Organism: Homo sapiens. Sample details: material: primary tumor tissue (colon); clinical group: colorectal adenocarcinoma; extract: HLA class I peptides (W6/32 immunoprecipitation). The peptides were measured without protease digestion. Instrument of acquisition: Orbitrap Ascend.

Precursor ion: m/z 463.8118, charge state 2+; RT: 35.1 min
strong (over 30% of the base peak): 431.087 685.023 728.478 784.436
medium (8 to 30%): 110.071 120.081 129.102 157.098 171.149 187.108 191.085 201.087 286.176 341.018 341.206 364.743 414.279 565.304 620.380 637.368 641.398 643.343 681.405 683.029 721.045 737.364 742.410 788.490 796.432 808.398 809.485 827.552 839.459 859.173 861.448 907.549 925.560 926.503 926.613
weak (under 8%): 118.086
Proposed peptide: VVGGVLVKR [90%]
Modifications: none | Backbone bonds with an ion: 2 of 8 | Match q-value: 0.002 | Protein: Solute carrier organic anion transporter family member 2B1 (SLCO2B1, O94956)
Peak labels: 728.478 -> y7, 364.743 -> y7++, 827.552 -> y8, 414.279 -> y8++, 171.149 -> a2, 926.613 -> prec